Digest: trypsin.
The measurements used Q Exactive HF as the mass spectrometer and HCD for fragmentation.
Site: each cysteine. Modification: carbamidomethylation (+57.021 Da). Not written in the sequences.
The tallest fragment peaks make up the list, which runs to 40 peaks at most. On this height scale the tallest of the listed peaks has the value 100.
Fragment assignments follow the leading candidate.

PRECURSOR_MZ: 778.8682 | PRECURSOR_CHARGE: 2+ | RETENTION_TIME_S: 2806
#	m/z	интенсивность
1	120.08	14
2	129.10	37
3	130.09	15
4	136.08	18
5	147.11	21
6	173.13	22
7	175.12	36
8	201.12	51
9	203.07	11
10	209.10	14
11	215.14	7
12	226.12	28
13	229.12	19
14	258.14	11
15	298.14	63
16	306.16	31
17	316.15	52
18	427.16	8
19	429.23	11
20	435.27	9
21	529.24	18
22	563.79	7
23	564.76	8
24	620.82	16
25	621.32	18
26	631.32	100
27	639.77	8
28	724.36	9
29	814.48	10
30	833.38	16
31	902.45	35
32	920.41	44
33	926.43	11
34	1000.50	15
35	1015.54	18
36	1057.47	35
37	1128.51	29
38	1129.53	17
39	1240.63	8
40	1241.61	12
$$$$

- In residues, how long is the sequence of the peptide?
  Its length is 14 residues.

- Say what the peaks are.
  173.13,int. SL-CO
175.12,y(1)
201.12,int. SL
203.07,b(2)
209.10,int. AH
229.12,int. VE
298.14,b(3)-H2O
306.16,y(2)
316.15,b(3)
427.16,int. HSSD
429.23,b(4)
435.27,int. LLAH
529.24,y(9)²⁺
564.76,y(10)²⁺
631.32,y(5)
724.36,b(7)
833.38,y(7)
920.41,y(8)
926.43,b(9)
1057.47,y(9)
1128.51,y(10)

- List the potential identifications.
  DSLLAHSSDPVEMR - 99%

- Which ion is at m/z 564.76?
  m/z 564.76: y(10)²⁺, the last 10 residues (AHSSDPVEMR), charge 2+.

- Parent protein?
  Receptor-type tyrosine-protein phosphatase F (Ptprf, A2A8L5), residues 1295 to 1308.

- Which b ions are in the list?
  b2, b3, b4, b7 and b9.

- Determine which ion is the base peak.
  m/z 631.32 corresponds to y(5), i.e. the last 5 residues (PVEMR), charge 1+.